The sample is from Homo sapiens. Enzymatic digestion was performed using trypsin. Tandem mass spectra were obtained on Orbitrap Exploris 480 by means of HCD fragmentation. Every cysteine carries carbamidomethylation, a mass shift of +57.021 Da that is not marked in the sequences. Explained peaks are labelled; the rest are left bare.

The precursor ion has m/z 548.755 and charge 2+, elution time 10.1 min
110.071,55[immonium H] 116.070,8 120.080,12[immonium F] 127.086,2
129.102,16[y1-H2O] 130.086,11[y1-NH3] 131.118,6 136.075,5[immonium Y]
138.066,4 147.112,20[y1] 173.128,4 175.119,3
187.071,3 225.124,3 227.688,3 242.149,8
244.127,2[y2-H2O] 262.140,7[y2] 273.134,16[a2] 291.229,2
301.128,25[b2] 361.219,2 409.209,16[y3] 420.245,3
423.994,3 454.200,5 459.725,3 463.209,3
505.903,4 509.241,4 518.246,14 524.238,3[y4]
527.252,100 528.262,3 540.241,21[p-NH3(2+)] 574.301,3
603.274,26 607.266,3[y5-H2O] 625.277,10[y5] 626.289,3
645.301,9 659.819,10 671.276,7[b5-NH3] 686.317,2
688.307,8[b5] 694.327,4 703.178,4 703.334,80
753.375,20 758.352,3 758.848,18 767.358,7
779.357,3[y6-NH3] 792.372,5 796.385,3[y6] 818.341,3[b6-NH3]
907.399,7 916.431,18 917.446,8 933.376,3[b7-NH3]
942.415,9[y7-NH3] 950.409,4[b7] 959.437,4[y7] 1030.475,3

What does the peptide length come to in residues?
Its length is 8 residues.

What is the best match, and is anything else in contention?
HYK(+43.01)TDFDK (0.90)

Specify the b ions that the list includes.
b2, b5 and b7.

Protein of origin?
Isocitrate dehydrogenase [NADP], mitochondrial (IDH2, P48735), residues 273 to 280.

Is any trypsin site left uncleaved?
No missed sites.

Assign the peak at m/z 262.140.
At m/z 262.140: y2, corresponding to the last 2 residues (DK), charge 1+.